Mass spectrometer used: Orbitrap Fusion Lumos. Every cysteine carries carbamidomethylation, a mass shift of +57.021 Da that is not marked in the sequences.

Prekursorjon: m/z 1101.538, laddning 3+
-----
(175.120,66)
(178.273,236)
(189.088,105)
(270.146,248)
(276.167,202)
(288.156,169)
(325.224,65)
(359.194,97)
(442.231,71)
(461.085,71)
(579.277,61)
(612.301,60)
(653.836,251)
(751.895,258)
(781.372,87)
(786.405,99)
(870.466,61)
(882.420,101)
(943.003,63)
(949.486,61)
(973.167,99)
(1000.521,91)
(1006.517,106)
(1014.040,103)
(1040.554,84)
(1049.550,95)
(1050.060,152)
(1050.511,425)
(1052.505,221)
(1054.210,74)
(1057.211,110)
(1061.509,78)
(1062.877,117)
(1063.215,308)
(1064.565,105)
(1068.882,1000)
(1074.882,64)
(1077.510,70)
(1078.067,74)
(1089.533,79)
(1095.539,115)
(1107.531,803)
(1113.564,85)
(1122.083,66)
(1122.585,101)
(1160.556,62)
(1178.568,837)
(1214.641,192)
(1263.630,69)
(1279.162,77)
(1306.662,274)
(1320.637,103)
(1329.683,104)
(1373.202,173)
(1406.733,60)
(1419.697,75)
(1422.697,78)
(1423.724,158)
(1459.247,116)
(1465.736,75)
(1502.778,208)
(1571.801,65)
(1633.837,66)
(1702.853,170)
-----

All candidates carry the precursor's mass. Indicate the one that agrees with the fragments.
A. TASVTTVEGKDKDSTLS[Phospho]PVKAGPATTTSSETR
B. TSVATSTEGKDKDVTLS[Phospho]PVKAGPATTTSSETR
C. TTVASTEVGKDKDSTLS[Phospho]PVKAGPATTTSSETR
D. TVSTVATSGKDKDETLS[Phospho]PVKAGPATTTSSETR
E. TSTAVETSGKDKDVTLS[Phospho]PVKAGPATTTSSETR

B (TSVATSTEGKDKDVTLS[Phospho]PVKAGPATTTSSETR).

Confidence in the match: 0.99
Fragment ions:
ion	m/z
y1	175.120
b2	189.088
b3-18	270.146
y2	276.167
b3	288.156
int. PVK	325.224
b4	359.194
b5-18	442.231
y5	579.277
y13^2+	653.836
y15^2+	751.895
y7	781.372
y16-98^2+	786.405
y8	882.420
y19-98^2+	943.003
y20-98^2+	1000.521
b20-98^2+	1014.040
b21-98^2+	1049.550
b21-98^2+ iso1	1050.060
y10	1050.511
y21-98^2+	1064.565
parent-98^3+	1068.882
b11	1077.510
b22-98^2+	1078.067
parent-18^3+	1095.539
y11	1107.531
y21^2+	1113.564
y22-98^2+	1122.083
y22-98^2+ iso1	1122.585
y12-18	1160.556
y12	1178.568
y24-98^2+	1214.641
y24^2+	1263.630
y25-98^2+	1279.162
y13	1306.662
b13	1320.637
y26-98^2+	1329.683
y27-98^2+	1373.202
b14	1419.697
y28-98^2+	1423.724
y29-98^2+	1459.247
y15	1502.778
y16-98	1571.801
b16	1633.837
b17-98	1702.853